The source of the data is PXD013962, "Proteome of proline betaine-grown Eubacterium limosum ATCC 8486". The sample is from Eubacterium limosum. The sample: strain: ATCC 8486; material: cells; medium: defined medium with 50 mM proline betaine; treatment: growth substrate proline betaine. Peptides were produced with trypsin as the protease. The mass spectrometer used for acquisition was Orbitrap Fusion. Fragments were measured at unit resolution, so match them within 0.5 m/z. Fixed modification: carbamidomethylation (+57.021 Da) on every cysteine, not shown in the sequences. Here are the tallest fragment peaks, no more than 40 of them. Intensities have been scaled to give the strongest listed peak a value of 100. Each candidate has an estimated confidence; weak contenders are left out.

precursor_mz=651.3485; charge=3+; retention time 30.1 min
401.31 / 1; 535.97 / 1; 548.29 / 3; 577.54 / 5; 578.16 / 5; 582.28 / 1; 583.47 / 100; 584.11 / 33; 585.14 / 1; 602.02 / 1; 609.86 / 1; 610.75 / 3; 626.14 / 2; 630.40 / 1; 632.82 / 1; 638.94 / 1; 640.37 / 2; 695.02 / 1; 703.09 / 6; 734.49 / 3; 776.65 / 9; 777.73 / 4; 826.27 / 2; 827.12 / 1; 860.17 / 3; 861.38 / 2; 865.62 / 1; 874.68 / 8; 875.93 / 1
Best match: GFPVFIKPSNMGSSVGISK, very likely, 90%
Modified residues: none
Elemental formula: C89H142N22O25S
Precursor mass error: -0.0 ppm
Cleavages seen: 5 of 18
Protein match: D-alanine--D-alanine ligase (ddl, A0A6N2Z8H5)
Residues: 330-348
Protein's organism: Eubacterium limosum
Marked peaks: 548.29 is b5; 583.47 is y17+++; 703.09 is y14++; 734.49 is y8; 776.65 is y15++; 860.17 is b17++; 874.68 is y17++